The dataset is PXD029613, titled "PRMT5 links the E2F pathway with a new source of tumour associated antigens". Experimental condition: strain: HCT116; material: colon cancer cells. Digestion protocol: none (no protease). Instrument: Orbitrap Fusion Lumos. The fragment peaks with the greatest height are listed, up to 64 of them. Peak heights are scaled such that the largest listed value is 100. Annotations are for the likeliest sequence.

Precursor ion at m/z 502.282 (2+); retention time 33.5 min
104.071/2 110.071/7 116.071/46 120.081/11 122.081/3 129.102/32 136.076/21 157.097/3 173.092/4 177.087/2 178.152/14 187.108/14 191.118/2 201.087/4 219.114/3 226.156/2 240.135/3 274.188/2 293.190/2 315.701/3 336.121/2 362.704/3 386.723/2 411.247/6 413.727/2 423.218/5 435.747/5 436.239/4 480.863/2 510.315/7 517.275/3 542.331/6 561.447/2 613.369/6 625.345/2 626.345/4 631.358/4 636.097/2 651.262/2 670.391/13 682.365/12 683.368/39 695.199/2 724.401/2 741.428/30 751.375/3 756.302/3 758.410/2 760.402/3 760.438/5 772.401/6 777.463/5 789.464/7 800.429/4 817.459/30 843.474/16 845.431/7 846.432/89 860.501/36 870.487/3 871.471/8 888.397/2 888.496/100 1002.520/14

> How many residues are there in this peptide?
Its length is 9 residues.

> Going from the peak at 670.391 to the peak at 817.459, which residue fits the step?
The separation is 147.068, consistent with phenylalanine (F) at residue mass 147.068.

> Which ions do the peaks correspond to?
- b8+, 888.50
- y1+, 116.07
- a8+, 860.50
- b7+, 817.46
- y2+, 187.11
- b6+, 670.39
- F immonium, 120.08
- b8-NH3+, 871.47
- a7+, 789.46
- b5+, 542.33
- b8-H2O++, 435.75
- b7-NH3+, 800.43
- b8-NH3++, 436.24
- b8-H2O+, 870.49
- b2-H2O+, 240.14

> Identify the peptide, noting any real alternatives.
KEKGVQFAP, secure, 99%
Probable second peptide in the scan: GVYGDVHRV, charge 2, m/z 501.26; its peaks: b2+ 157.10, y2+ 274.19, y3+ 411.25, y4+ 510.32, y5+ 625.35, y6+ 682.37, y7+ 845.43